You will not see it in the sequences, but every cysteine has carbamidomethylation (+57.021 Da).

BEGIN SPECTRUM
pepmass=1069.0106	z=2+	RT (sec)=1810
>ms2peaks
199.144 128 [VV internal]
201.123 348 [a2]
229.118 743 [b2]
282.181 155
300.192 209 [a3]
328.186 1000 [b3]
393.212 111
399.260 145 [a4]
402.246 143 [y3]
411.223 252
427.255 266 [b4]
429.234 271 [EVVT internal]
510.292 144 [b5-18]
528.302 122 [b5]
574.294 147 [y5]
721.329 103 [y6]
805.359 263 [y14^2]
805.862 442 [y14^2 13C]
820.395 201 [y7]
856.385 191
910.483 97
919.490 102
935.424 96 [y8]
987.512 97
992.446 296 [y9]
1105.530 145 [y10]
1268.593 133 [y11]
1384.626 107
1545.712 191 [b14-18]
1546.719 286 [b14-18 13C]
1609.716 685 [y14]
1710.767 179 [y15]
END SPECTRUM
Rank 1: VEVVTPEDYLGDVM(+15.99)GDLNR
Posterior probability: 99%
PTMs: oxidation on M14
Explained intensity: 86%
Cleavages seen: 12 of 18
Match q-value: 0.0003
Observed mass: 2136.007 Da
Residues the ladder does not order: V1-E2, P6-D8, G15-D16, L17-R19

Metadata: Sample conditions: material: biological traces on historical clothing; extract: SDS-PAGE single band, trypsin digest. Enzyme: trypsin. The instrument in this experiment was Orbitrap Astral.